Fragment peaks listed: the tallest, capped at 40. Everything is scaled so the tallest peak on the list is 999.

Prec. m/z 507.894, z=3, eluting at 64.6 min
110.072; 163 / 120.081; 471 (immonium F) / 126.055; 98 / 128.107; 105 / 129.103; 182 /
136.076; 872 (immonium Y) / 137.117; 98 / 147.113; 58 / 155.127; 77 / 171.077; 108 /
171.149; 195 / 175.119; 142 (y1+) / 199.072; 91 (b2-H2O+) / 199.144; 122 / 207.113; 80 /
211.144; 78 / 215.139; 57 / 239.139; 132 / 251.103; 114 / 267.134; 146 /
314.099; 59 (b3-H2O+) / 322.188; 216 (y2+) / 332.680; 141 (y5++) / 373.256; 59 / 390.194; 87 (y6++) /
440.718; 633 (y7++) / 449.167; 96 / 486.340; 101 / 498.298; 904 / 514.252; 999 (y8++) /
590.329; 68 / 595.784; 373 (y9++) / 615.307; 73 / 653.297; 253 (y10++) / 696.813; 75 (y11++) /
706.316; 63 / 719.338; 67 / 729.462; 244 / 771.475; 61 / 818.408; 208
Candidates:
1) ESDYFTDRGEFR (prob. 99%)
Modifications: none
Calculated monoisotopic mass: 1520.6532 Da
Matched intensity: 54%
Species: Drosophila melanogaster
Precursor neutral mass: 1520.660 Da

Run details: The sample comes from Drosophila melanogaster. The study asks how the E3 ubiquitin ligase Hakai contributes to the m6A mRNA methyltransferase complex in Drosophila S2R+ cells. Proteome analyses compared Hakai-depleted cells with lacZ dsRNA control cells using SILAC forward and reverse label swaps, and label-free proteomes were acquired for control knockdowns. Recorded for this sample: strain: S2R+; material: cells; silac mix: Hakai knockdown (heavy) vs lacZ control knockdown (light), forward. Proteins were digested with trypsin. Recorded with HCD fragmentation (instrument: Q Exactive Plus).